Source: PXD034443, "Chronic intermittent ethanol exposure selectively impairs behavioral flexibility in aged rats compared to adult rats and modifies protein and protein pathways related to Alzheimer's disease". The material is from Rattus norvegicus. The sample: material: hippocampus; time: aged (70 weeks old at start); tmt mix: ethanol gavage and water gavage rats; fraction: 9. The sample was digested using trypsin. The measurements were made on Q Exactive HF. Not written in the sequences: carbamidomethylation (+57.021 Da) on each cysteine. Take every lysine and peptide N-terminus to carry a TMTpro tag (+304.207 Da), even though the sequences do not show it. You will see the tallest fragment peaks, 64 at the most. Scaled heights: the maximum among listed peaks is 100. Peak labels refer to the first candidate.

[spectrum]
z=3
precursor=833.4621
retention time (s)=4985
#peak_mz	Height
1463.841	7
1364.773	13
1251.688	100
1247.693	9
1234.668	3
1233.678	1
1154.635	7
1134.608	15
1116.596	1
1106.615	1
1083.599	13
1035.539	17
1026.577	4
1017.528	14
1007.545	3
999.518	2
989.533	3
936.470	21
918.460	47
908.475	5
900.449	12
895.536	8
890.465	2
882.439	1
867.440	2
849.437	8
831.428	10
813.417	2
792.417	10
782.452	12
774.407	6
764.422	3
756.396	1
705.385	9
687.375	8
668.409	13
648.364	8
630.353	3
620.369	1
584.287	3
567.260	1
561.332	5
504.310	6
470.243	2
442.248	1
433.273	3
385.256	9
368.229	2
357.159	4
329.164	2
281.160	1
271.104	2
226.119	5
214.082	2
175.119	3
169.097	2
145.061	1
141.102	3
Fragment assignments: {"y1": 175.119, "y3": 385.256, "y6": 668.409, "y7": 782.452, "y8": 895.536, "y9": 1026.577, "y10": 1083.599, "y11": 1154.635, "y12": 1251.688, "y13": 1364.773, "y14": 1463.841, "b2": 433.273, "b3": 504.310, "b4": 561.332, "b5": 648.364, "b6": 705.385, "b7": 792.417, "b8": 849.437, "b9": 936.470, "b10": 1035.539, "b11": 1134.608, "b12": 1247.693, "y3-NH3": 368.229, "y12-H2O": 1233.678, "y12-NH3": 1234.668, "y21-NH3^2+": 989.533, "b5-H2O": 630.353, "b6-H2O": 687.375, "b7-H2O": 774.407, "b8-H2O": 831.428, "b9-H2O": 918.460, "b10-H2O": 1017.528, "b11-H2O": 1116.596, "a5": 620.369, "a7": 764.422, "a9": 908.475, "a10": 1007.545, "a11": 1106.615, "internal-PA-CO": 141.102, "internal-GS": 145.061, "internal-PA": 169.097, "internal-PAG": 226.119, "internal-PAGM": 357.159, "internal-PAGMI": 470.243, "internal-PAGMIN": 584.287}
Match: GAAGSGSGSVVLPAGMINPSVPIR
P(correct): 0.99
Other possibilities: nothing close
PTMs: only the fixed ones | Precursor mass error: -0.1 ppm | Share of listed intensity explained: 93% | Bonds covered: 19 of 23 | Species: Rattus norvegicus | Precursor neutral mass: 2497.364 Da | Order taken from the database: G1-A2, P19-V21, P22-I23